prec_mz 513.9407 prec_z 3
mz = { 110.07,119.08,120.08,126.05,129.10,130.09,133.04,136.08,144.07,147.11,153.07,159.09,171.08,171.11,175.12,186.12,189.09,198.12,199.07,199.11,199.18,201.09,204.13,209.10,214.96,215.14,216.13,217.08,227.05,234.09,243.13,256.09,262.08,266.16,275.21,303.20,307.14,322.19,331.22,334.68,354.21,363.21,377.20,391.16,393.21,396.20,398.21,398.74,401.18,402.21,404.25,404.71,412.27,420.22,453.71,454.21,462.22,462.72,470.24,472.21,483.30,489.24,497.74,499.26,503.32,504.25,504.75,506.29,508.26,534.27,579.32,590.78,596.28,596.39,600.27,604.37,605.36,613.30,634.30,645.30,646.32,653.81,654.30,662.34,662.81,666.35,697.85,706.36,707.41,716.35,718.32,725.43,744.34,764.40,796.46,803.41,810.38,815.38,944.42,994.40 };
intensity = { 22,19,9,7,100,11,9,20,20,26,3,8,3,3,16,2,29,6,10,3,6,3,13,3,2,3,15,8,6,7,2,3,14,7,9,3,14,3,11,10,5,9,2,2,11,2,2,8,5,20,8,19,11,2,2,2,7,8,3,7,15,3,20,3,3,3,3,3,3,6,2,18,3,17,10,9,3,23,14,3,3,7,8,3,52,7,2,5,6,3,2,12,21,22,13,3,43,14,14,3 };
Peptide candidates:
1. NGRVEGMAELAHKK [0.99]
Formula: C64H110N22O20S; Calculated mass: 1538.7987 Da; Mass error: +1.0 ppm; Backbone bonds with an ion: 8 of 13; Organism: Nasonia vitripennis
Annotated peaks: 147.11 is y1; 275.21 is y2; 412.27 is y3; 483.30 is y4; 596.39 is y5; 725.43 is y6; 796.46 is y7; 398.74 is y7²⁺; 613.30 is b6; 744.34 is b7; 815.38 is b8; 944.42 is b9; 129.10 is y1-H2O; 130.09 is y1-NH3; 198.12 is y3-NH3²⁺; 707.41 is y6-H2O; 354.21 is y6-H2O²⁺; 716.35 is a7; 508.26 is prec-NH3³⁺; 322.19 is int LAH; 110.07 is imm. H
Looks chimeric with: TC(cam)C(cam)TVTVGK/2 at m/z 513.24, with 204.13 is y2; 262.08 is b2; 303.20 is y3; 404.25 is y4; 503.32 is y5; 604.37 is y6; 764.40 is y7

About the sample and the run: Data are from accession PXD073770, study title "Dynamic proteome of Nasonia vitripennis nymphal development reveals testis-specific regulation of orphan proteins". The sample was taken from Nasonia vitripennis. For digestion, trypsin was used. Source instrument: Q Exactive HF.